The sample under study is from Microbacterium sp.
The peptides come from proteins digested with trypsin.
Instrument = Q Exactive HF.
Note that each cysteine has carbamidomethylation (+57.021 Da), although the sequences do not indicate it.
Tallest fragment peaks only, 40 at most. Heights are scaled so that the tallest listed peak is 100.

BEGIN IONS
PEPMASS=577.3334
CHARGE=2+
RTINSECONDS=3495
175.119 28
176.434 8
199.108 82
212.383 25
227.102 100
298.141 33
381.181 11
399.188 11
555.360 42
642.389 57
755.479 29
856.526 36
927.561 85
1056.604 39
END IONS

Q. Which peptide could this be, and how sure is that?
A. PEATLSPALVR (confidence 0.99)

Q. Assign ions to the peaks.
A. {"227.102": "b2", "927.561": "y9", "199.108": "a2", "642.389": "y6", "555.360": "y5", "1056.604": "y10", "856.526": "y8", "298.141": "b3", "755.479": "y7", "175.119": "y1", "399.188": "b4"}

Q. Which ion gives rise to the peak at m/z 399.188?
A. Assignment for m/z 399.188: b4, i.e. the first 4 residues (PEAT), charge 1+.

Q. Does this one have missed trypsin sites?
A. Zero missed sites.

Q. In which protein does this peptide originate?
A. Adenine phosphoribosyltransferase (apt, A0A4Y4B4T3, Microbacterium maritypicum), residues 19 to 29 (not unique: other genes encoding it, 1).